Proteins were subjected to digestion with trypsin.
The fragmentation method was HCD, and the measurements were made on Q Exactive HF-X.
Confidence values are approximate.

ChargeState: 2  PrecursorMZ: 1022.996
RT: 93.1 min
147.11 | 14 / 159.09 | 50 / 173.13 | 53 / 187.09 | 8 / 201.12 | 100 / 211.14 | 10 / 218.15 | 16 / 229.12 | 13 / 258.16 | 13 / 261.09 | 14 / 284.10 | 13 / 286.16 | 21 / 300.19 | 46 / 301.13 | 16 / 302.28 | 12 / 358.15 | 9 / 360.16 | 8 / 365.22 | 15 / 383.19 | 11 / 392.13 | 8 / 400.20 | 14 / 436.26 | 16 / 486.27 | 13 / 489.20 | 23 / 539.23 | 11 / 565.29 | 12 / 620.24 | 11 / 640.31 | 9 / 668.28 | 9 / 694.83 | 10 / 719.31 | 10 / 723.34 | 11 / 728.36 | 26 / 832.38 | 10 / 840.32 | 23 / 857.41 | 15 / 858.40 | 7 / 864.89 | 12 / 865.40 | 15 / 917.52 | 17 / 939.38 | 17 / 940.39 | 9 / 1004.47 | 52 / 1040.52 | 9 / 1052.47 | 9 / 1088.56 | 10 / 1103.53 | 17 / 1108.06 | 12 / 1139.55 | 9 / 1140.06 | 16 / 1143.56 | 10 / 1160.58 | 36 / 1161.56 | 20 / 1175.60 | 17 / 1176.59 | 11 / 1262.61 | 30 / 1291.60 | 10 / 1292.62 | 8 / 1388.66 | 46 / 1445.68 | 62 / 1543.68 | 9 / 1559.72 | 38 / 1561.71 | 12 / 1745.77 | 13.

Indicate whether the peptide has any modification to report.
No, none to report.

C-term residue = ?
K = lysine.

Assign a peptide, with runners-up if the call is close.
TVVWNGPMGVFEYEAFAK, probability 99%

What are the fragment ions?
147.11: y_1+
218.15: y_2+
365.22: y_3+
436.26: y_4+
565.29: y_5+
728.36: y_6+
857.41: y_7+
1004.47: y_8+
1103.53: y_9+
1160.58: y_10+
1291.60: y_11+
1388.66: y_12+
694.83: y_12++
1445.68: y_13+
723.34: y_13++
1559.72: y_14+
1745.77: y_15+
201.12: b_2+
300.19: b_3+
486.27: b_4+
864.89: y_15-NH3++
640.31: b_6-NH3+
173.13: a_2+
258.16: internal-VW-CO
286.16: internal-VW
301.13: internal-WN
358.15: internal-WNG
400.20: internal-VWN
159.09: Imm-W
865.40: y_15-NH3++ M+1